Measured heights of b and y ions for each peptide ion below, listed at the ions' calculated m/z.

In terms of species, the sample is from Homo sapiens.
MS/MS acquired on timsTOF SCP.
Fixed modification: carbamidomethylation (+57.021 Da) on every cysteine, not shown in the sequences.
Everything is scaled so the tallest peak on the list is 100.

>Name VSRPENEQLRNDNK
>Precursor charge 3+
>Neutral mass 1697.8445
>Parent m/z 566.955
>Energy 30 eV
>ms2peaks
261.156 = 78 (y2+)
376.183 = 40 (y3+)
569.304 = 64 (b5+)
605.320 = 82 (b10++)
646.327 = 43 (y5+)
662.342 = 78 (b11++)
678.829 = 96 (y11++)
683.347 = 14 (b6+)
719.855 = 83 (b12++)
759.411 = 53 (y6+)
776.877 = 100 (b13++)
812.390 = 43 (b7+)
887.469 = 40 (y7+)
1016.512 = 43 (y8+)

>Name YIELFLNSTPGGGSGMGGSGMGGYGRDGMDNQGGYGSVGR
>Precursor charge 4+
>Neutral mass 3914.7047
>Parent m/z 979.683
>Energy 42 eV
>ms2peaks
406.197 = 82 (b3+)
519.281 = 56 (b4+)
666.350 = 47 (b5+)
779.434 = 76 (b6+)
951.911 = 100 (y19++)
980.509 = 71 (b8+)
1081.556 = 56 (b9+)
1117.969 = 78 (y23++)

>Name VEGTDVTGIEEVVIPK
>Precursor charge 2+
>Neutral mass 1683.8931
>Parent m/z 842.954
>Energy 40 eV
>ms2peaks
229.118 = 17 (b2+)
244.166 = 33 (y2+)
286.140 = 46 (b3+)
357.250 = 36 (y3+)
387.187 = 34 (b4+)
456.318 = 81 (y4+)
502.214 = 100 (b5+)
555.386 = 30 (y5+)
601.283 = 48 (b6+)
684.429 = 41 (y6+)
702.330 = 57 (b7+)
759.352 = 29 (b8+)
813.472 = 23 (y7+)
872.436 = 29 (b9+)
926.556 = 17 (y8+)
983.577 = 22 (y9+)
1001.479 = 19 (b10+)
1084.625 = 46 (y10+)
1130.521 = 22 (b11+)
1183.693 = 22 (y11+)
1298.720 = 17 (y12+)
1328.658 = 19 (b13+)
1456.789 = 16 (y14+)

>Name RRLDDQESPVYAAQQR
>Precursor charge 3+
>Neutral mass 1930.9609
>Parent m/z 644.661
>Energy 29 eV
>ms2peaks
328.677 = 85 (b5++)
457.228 = 75 (b7++)
466.751 = 69 (y8++)
500.744 = 100 (b8++)
573.310 = 44 (y5+)
638.818 = 82 (y11++)
680.336 = 58 (b11++)
736.374 = 94 (y6+)
835.442 = 35 (y7+)
879.432 = 56 (b15++)
1019.527 = 28 (y9+)